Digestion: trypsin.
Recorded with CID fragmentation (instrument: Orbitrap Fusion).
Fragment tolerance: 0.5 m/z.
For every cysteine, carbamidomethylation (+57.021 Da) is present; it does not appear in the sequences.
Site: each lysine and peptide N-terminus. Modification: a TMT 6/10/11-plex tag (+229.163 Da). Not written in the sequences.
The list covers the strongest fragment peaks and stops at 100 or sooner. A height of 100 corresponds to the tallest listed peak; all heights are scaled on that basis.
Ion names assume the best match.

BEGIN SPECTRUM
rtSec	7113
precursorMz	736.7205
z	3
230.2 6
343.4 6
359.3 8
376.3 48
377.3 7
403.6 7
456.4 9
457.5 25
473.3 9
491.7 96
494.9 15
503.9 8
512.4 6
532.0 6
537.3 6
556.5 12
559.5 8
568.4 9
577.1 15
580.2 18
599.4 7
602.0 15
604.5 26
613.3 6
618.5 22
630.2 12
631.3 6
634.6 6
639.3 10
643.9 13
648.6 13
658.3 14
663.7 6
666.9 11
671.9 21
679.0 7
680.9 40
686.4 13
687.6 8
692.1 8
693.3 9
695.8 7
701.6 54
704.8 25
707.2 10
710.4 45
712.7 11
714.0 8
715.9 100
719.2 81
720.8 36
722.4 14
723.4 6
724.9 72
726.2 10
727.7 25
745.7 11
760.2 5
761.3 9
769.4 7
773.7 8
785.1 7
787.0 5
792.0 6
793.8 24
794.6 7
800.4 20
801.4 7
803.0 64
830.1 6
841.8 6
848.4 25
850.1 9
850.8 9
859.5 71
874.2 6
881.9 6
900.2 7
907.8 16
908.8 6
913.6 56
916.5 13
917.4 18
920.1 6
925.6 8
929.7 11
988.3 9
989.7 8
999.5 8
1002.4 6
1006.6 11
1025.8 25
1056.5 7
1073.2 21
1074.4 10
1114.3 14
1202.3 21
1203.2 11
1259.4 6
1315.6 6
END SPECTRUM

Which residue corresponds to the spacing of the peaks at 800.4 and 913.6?
The distance between the peaks is 113.2, which fits the residue mass of leucine or isoleucine (L/I), 113.1.

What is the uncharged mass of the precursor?
2207.140 Da, calculated as (m/z − 1.00728) × 3.

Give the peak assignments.
376.3: y1 +K, 604.5: y3 +LD, 719.2: y4 +D, 848.4: y5 +E, 1006.6: y7 +GT, 503.9: y7(2+), 568.4: y8(2+) +E, 648.6: y9(2+) +C, 704.8: y10(2+) +L, 456.4: b2 +IL, 686.4: b4 +TE, 800.4: b5 +N, 913.6: b6 +L, 537.3: b7(2+) +C, 602.0: b8(2+) +E, 630.2: b9(2+) +G, 680.9: b10(2+) +T, 745.7: b11(2+) +E, 803.0: b12(2+) +D, 859.5: b13(2+) +L, 917.4: b14(2+) +D, 359.3: y1-17, 473.3: y2-18, 1056.5: b7-17, 671.9: b10-18(2+), 793.8: b12-18(2+), 377.3: y1 isotope, 687.6: b4 isotope, 801.4: b5 isotope

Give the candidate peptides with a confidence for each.
1. ILTENLCEGTEDLDK (secure)